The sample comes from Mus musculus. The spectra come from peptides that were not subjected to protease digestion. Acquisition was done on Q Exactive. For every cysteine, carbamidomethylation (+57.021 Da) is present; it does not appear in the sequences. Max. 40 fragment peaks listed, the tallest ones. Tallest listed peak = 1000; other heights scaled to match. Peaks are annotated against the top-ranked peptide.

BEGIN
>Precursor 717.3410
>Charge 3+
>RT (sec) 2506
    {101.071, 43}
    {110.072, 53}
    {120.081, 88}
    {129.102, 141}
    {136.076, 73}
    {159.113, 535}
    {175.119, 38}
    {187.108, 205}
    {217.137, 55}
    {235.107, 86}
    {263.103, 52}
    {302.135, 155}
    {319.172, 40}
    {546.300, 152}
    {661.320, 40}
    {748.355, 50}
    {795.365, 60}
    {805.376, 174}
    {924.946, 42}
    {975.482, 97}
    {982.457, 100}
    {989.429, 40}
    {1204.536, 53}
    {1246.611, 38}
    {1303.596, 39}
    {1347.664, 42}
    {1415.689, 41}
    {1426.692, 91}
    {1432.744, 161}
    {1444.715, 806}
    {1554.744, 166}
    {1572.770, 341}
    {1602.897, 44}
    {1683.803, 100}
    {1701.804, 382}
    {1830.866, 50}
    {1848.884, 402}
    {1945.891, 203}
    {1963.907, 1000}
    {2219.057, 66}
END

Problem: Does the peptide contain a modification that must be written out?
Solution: Modifications to report: none.

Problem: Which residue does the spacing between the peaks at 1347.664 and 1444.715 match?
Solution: Gap: 97.051 | Match: proline (P) | Residue mass: 97.053

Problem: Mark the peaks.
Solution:
y1: 175.119
y3: 319.172
y5: 546.300
y6: 661.320
y7: 748.355
y8: 805.376
y10: 975.482
y12: 1246.611
y13: 1347.664
y14: 1444.715
y15: 1572.770
y16: 1701.804
y17: 1848.884
y17++: 924.946
y18: 1963.907
y18++: 982.457
b2: 187.108
b3: 302.135
y14-H2O: 1426.692
y16-H2O: 1683.803
y17-H2O: 1830.866
y18-H2O: 1945.891
a2: 159.113
internal DF-CO: 235.107
internal DF: 263.103
imm Q: 101.071
imm F: 120.081

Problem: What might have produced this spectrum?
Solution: SVDFEQPTRDGLGSDNIGSR
Estimated probability: 0.99
Alternative assignments: none in contention

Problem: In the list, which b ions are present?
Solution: b2 and b3.

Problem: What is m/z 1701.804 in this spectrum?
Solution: m/z 1701.804 is labelled y16, which refers to the last 16 residues (EQPTRDGLGSDNIGSR), charge 1+.